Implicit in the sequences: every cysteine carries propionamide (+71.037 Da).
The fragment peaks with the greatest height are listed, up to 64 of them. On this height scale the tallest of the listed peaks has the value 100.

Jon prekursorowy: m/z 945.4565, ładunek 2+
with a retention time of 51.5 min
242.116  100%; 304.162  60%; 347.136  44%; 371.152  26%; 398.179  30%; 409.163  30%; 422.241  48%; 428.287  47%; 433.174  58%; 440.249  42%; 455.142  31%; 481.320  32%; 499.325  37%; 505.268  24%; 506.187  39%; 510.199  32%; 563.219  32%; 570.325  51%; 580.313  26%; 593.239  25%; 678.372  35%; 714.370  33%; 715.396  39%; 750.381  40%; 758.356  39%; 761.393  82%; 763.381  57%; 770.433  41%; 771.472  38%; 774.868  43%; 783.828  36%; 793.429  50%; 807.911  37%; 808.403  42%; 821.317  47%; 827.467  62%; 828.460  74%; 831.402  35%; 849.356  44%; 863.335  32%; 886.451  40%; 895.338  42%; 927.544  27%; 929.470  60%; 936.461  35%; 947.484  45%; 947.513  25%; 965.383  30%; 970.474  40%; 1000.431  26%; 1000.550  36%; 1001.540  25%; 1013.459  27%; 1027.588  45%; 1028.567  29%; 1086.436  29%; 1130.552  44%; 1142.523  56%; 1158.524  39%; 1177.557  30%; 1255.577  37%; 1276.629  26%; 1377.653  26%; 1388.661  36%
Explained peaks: 304.162 y2, 347.136 b3, 510.199 b4, 593.239 b5-18, 714.370 y6, 763.381 y13-18^2+, 807.911 y14^2+, 827.467 y7, 863.335 b7, 936.461 precursor-18^2+, 1027.588 y9, 1158.524 b10-18, 1255.577 b11-18
Likeliest peptide: TCAYTN[Deamidated]HTVLPEALER 0.55

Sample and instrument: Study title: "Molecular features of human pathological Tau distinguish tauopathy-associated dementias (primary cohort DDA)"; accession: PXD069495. The sample is from Homo sapiens. Conditions of this sample: material: cerebral cortex; clinical group: Alzheimer disease; extract: sarkosyl-insoluble fraction. Proteins were cut into peptides with trypsin. Measurements were performed with timsTOF Pro as the instrument.